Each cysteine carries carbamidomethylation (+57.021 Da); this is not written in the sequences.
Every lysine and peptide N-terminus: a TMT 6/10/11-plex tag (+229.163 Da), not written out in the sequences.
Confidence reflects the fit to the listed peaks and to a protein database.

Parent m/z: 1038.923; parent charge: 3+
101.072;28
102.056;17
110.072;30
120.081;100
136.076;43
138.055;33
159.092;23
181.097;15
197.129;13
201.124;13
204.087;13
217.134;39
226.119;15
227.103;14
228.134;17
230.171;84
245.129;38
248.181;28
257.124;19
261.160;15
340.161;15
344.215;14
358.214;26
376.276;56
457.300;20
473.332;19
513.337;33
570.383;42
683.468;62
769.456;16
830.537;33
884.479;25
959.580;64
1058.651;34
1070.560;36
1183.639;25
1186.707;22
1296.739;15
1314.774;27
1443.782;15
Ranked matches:
#1 NLLLFEVQQPFLFLLWDQQHK - 0.99
Matched intensity: 83%
Bonds covered: 17 of 20
Precursor neutral mass: 3113.747 Da
Order not fixed by the main ion series: P10-L12
Fragment ions: 101.072 -> imm. Q | 102.056 -> imm. E | 110.072 -> imm. H | 120.081 -> imm. F | 159.092 -> imm. W | 217.134 -> internal PF-CO | 226.119 -> internal QP | 228.134 -> internal VQ | 230.171 -> tag ion | 245.129 -> internal PF | 257.124 -> internal QQ | 261.160 -> internal LF | 344.215 -> b1 | 358.214 -> internal PFL | 376.276 -> y1 | 457.300 -> b2 | 513.337 -> y2 | 570.383 -> b3 | 683.468 -> b4 | 769.456 -> y4 | 830.537 -> b5 | 884.479 -> y5 | 959.580 -> b6 | 1058.651 -> b7 | 1070.560 -> y6 | 1183.639 -> y7 | 1186.707 -> b8 | 1296.739 -> y8 | 1314.774 -> b9 | 1443.782 -> y9

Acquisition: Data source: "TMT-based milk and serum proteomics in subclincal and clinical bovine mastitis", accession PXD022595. The sample comes from Bos taurus. Sample details: material: serum. Digestion: trypsin. Acquired on Q Exactive.